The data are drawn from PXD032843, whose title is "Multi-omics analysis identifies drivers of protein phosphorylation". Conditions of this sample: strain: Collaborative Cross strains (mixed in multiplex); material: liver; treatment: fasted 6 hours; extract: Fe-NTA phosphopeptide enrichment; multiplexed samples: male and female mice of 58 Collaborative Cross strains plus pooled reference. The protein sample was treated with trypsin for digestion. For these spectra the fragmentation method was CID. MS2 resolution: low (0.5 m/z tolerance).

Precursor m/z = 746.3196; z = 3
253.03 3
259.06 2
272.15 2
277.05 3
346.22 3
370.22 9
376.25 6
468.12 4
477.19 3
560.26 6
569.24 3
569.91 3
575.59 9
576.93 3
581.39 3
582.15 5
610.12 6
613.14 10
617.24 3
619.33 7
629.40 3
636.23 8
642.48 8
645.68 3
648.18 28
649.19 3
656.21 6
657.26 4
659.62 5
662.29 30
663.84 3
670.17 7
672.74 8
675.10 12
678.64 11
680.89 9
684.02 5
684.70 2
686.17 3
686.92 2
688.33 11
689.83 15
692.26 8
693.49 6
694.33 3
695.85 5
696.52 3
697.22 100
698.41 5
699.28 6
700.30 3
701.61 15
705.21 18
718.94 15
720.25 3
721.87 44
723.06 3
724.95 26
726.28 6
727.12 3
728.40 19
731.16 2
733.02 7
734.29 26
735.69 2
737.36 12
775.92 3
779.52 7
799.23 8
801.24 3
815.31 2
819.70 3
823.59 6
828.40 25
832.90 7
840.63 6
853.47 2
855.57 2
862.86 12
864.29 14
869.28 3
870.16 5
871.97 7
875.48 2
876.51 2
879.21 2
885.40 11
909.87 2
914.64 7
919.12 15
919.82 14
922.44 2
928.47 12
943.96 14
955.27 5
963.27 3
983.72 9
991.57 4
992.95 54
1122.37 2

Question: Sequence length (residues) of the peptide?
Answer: 20 residues.

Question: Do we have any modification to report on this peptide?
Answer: Yes, it bears a TMT 6/10/11-plex tag on the N-terminus, phosphorylation on S2 and oxidation on M19.

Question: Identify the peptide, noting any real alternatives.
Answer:
- (tmt)-AS(ph)PALGSGHHDGSGDSLEM(ox)S, 95%

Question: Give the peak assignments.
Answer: 253.03 y2, 370.22 b2-H3PO4, 468.12 b2, 582.15 y5, 613.14 b10++, 636.23 b4, 672.74 y13++, 689.83 b12-H2O++, 697.22 y6, 698.41 y6 13C, 721.87 b14-H3PO4++, 779.52 b15-H3PO4++, 828.40 b15++, 862.86 b16-H2O++, 885.40 y18++, 928.47 b17++, 943.96 b18-H3PO4++, 992.95 b18++

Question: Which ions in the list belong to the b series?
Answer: b2, b4, b10, b15, b17 and b18.